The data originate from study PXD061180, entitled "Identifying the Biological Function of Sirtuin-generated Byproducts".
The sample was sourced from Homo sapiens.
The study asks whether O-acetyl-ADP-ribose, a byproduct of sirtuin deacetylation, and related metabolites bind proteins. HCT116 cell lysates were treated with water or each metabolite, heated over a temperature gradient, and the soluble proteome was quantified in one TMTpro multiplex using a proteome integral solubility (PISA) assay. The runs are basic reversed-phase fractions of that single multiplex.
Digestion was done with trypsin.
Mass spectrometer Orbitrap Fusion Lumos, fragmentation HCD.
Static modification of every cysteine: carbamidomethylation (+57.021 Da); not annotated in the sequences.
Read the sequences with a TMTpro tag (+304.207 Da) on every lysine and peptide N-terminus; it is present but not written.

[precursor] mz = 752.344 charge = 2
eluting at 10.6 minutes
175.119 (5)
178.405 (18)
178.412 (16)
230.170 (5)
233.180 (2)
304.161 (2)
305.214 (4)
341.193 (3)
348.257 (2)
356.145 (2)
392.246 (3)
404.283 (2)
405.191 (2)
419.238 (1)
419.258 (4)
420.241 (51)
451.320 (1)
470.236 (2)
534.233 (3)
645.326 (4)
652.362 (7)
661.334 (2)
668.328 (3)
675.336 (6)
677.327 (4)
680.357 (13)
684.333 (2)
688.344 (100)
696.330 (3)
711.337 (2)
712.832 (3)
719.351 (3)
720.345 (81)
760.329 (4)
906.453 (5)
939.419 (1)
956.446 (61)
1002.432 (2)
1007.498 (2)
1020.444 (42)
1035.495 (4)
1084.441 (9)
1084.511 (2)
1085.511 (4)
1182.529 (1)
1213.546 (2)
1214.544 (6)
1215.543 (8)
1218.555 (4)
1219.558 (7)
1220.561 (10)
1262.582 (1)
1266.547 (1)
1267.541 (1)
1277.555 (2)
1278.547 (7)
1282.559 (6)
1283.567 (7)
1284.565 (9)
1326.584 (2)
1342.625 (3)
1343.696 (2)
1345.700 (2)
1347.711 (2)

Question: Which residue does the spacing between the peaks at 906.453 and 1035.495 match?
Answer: The residue mass of glutamate (E) is 129.043, which matches the gap of 129.042.

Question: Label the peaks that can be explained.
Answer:
- 175.119: y1
- 1084.441: y8
- 420.241: b1
- 680.357: b3
- 906.453: b5
- 1035.495: b6
- 1182.529: b7
- 405.191: y3-CH4SO
- 534.233: y4-CH4SO
- 760.329: y6-CH4SO
- 1020.444: y8-CH4SO
- 392.246: a1
- 652.362: a3
- 1007.498: a6
- 720.345: precursor-CH4SO^2
- 305.214: intact tag

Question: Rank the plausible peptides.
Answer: DPYPEEM[Oxidation]M[Oxidation]R
Probability correct: 0.99

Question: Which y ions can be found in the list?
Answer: y1 and y8.